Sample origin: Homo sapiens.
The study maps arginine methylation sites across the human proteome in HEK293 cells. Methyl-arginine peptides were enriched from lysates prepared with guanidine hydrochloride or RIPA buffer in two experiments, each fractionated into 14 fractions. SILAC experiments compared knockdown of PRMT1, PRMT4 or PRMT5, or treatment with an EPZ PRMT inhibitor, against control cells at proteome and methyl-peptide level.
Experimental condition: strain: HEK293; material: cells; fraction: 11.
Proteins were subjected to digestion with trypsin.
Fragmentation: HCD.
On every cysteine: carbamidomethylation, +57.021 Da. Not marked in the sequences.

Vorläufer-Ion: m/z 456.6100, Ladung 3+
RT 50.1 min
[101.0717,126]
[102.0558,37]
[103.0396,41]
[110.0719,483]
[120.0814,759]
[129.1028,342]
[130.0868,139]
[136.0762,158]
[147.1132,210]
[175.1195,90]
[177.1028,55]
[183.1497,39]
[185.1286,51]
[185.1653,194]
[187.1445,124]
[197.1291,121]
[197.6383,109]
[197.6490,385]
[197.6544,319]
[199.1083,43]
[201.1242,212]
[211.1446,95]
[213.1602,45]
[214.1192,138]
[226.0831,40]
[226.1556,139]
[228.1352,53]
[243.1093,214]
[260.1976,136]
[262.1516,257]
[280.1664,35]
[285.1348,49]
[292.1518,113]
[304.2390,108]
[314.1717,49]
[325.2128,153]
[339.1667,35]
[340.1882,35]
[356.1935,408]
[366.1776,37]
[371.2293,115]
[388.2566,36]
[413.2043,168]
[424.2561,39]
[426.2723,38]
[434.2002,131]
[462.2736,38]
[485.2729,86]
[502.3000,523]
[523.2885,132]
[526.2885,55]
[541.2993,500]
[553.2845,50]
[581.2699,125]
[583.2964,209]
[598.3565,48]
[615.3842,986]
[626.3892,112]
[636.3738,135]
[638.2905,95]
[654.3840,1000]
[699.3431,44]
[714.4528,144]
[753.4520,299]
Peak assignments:
m/z 147.1132: y1
m/z 260.1976: y2
m/z 388.2566: y3
m/z 502.3000: y4
m/z 615.3842: y5
m/z 714.4528: y6
m/z 226.1556: b2
m/z 426.2723: b4
m/z 541.2993: b5
m/z 654.3840: b6
m/z 753.4520: b7
m/z 129.1028: y1-H2O
m/z 130.0868: y1-NH3
m/z 371.2293: y3-NH3
m/z 485.2729: y4-NH3
m/z 598.3565: y5-NH3
m/z 523.2885: b5-H2O
m/z 262.1516: b5-H2O++
m/z 636.3738: b6-H2O
m/z 626.3892: a6
m/z 185.1653: int. LV-CO
m/z 199.1083: int. PT
m/z 201.1242: int. TV
m/z 213.1602: int. LV
m/z 228.1352: int. IN
m/z 243.1093: int. NQ
m/z 356.1935: int. INQ
m/z 413.2043: int. PTVD
m/z 526.2885: int. PTVDL
m/z 101.0717: imm. Q
Peptide candidates:
- KPTVDLVINQLK: very likely
Monoisotopic mass: 1366.8184 Da | Intensity explained: 61% | Backbone bonds with an ion: 9 of 11 | Protein: Sacsin (SACS, Q9NZJ4) | Taxon: Homo sapiens